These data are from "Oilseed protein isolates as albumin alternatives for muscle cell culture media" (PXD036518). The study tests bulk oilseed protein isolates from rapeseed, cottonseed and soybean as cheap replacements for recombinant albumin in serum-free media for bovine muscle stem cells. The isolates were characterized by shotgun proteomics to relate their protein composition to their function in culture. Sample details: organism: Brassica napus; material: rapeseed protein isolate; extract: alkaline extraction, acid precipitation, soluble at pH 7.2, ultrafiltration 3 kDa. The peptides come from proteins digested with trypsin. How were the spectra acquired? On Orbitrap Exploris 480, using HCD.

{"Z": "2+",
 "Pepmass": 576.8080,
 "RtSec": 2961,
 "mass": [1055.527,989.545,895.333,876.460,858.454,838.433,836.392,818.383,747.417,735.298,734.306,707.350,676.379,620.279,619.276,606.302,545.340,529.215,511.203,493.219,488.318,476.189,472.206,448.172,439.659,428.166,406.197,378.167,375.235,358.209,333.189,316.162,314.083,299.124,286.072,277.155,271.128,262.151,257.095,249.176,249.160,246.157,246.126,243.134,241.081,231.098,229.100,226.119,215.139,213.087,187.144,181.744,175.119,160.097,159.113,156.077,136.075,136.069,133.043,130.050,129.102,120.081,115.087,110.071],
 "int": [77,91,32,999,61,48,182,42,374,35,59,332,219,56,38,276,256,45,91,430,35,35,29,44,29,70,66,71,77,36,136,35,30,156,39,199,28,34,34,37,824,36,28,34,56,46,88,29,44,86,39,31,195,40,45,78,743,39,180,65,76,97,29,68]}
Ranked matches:
  YIEAMGIISR, 0.99
Chemical formula: C51H85N13O15S
Calculated mass: 1151.6009 Da
Error: +0.5 ppm
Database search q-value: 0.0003
Source protein: Mitochondrial import inner membrane translocase subunit (DARMORV10_C06P49140.1, A0A816QUS0)
Position in protein: 70-79
Species: Brassica napus
Order not fixed by the main ion series: none
Labelled peaks: 876.460 (y8), 249.160 (a2), 136.075 (immonium Y), 747.417 (y7), 545.340 (y5), 676.379 (y6), 277.155 (b2), 175.119 (y1), 989.545 (y9), 375.235 (y3), 406.197 (b3), 858.454 (y8-H2O), 215.139 (int. IE-CO), 358.209 (y3-NH3), 488.318 (y4), 243.134 (int. IE), 262.151 (y2)